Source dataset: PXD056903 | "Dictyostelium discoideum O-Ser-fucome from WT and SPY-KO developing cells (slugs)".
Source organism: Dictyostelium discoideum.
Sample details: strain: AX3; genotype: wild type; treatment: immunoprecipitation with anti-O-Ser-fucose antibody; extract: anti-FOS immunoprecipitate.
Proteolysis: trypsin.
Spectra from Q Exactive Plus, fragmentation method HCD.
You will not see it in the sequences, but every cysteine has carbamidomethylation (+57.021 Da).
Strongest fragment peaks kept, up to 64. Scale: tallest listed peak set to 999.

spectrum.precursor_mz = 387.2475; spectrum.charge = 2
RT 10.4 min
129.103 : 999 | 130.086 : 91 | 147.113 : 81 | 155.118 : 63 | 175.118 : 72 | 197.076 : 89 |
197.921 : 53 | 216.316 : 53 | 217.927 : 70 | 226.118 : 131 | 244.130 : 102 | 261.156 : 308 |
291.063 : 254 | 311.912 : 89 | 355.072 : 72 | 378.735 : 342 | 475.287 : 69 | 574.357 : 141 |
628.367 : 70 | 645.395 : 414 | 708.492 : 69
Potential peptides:
1) KAVTINK (0.99)
PTMs: none
Cleavages seen: 5 of 6
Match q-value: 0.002
Assignments:
ion	m/z
y1 +K	147.113
y2 +N	261.156
y4 +TI	475.287
y5 +V	574.357
y6 +A	645.395
y1-H2O	129.103
y1-NH3	130.086
y2-NH3	244.130
y6-NH3	628.367
prec-NH3++	378.735